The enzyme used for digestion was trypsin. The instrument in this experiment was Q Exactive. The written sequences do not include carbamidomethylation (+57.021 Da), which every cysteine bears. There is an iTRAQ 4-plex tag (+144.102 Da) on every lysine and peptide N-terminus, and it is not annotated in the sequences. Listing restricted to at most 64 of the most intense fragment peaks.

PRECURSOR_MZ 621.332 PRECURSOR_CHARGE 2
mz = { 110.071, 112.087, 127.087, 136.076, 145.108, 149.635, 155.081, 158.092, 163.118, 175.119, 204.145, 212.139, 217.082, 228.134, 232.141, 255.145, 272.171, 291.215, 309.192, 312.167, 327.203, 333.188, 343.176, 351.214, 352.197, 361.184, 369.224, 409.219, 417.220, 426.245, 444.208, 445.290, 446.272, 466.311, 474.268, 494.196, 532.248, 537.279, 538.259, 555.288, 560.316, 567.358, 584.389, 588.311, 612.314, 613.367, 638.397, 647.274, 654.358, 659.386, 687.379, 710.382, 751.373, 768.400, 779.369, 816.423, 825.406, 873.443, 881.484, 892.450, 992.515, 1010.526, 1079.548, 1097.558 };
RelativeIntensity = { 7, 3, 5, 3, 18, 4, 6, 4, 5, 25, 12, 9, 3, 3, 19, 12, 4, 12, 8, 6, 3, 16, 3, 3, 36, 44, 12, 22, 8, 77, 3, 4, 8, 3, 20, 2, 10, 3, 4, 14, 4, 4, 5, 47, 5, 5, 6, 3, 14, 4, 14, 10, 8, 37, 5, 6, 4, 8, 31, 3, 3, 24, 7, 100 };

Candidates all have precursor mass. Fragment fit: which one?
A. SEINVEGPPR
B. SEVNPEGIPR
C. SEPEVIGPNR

Answer: A (SEINVEGPPR).

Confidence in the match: 0.99
Fragment annotation:
imm(R-17) 112.087
int. GP-28 127.087
whole tag 145.108
int. GP 155.081
y1-17 158.092
y1 175.119
a1 204.145
int. IN 228.134
b1 232.141
y2-17 255.145
y2 272.171
int. INV 327.203
a2 333.188
b2-18 343.176
y3-18 351.214
y3-17 352.197
b2 361.184
y3 369.224
y4-17 409.219
y4 426.245
a3 446.272
b3 474.268
y5-18 537.279
y5-17 538.259
y5 555.288
a4 560.316
b4 588.311
y6 654.358
a5 659.386
b5 687.379
y7-17 751.373
y7 768.400
b6 816.423
b7 873.443
y8 881.484
y9-18 992.515
y9 1010.526